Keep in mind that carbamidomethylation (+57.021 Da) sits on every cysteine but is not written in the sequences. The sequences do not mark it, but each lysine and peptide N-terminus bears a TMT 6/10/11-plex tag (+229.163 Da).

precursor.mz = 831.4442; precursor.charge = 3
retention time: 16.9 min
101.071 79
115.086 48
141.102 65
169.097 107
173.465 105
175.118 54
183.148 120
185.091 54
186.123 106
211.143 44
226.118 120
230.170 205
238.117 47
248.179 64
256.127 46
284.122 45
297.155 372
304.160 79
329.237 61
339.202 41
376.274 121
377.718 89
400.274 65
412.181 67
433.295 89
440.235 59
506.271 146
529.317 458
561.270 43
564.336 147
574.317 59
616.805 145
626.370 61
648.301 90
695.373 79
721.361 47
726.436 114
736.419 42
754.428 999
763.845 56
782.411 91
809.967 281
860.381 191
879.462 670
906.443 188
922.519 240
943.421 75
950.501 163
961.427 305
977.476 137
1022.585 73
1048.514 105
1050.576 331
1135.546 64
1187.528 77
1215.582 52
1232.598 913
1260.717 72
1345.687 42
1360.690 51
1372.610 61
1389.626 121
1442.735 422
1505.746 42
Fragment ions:
y1+	175.118
y4+	506.271
y6+	721.361
y8+	906.443
y9+	977.476
y10+	1048.514
y11+	1135.546
y12+	1232.598
y12++	616.805
y13+	1345.687
y14+	1442.735
b1+	329.237
b2+	400.274
b3+	529.317
b4+	626.370
b5+	754.428
b7+	922.519
b8+	1050.576
b10+	1260.717
y12-NH3+	1215.582
b5-H2O+	736.419
a5+	726.436
a8+	1022.585
int. PA-CO	141.102
int. PA	169.097
int. PL-CO	183.148
int. PS	185.091
int. PL	211.143
int. PQ	226.118
int. PSA-H2O	238.117
int. PSA	256.127
int. QPA	297.155
int. QPL	339.202
immonium Q	101.071
intact tag	230.170
Candidate: VAEPQPAQPLPSAAGQSQPYAR
Probability: 0.90
Monoisotopic mass: 2491.3022 Da
Bonds covered: 16 of 21
From protein: SANT domain-containing protein (CTHT_0015680, G0S219)
Position in protein: 2272-2293
Stretches of unproven order: P6-A7, G15-Q16, S17-Q18, P19-A21

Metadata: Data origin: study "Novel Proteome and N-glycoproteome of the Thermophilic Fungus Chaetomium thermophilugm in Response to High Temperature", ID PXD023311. The origin of the sample is Thermochaetoides thermophila. Sample details: strain: CGMCC 3.17990; material: mycelium; medium: CCM medium; time: 3 days growth; temperature: 30, 50 and 55 °C mixed in one TMT set; fraction: 2. The proteins underwent trypsin digestion. Mass spectrometer Q Exactive Plus, fragmentation HCD.